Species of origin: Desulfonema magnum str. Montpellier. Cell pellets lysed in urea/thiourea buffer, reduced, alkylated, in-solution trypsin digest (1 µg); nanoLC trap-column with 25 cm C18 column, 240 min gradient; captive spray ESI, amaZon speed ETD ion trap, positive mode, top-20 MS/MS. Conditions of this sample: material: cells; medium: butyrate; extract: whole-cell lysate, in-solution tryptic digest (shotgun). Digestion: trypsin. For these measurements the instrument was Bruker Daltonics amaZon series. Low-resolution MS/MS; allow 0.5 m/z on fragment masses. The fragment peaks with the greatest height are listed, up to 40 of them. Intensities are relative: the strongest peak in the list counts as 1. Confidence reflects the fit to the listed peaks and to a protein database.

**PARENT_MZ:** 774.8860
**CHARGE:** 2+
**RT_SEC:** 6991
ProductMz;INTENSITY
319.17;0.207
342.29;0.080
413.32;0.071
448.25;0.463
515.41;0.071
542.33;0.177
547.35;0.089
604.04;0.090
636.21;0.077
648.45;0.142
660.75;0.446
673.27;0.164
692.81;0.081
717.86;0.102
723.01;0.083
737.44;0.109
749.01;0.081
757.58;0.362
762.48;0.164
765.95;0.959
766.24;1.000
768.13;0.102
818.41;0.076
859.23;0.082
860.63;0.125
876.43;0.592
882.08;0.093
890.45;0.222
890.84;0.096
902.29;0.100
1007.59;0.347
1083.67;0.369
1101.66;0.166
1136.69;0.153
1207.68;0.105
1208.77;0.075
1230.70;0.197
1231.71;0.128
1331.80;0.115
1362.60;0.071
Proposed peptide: DLLAEMNNTVETAK
Probability correct: 0.99
Modifications: none
Mass error: +4.7 ppm
Cleavages seen: 11 of 13
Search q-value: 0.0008
Protein match: Acyl-CoA dehydrogenase (acdA2, A0A975BLY8)
Organism: Desulfonema magnum
Annotated peaks: parent-H2O(2+) (766.24); y8 (876.43); y4 (448.25); y12(2+) (660.75); b10-H2O (1083.67); y9 (1007.59); y3 (319.17); b11 (1230.70); b5 (542.33); b10 (1101.66); b6 (673.27); y7 (762.48); y10 (1136.69); y6 (648.45); b11 M+1 (1231.71); b12 (1331.80); y11 (1207.68); y5 (547.35); b3 (342.29); y11 M+1 (1208.77); b4 (413.32)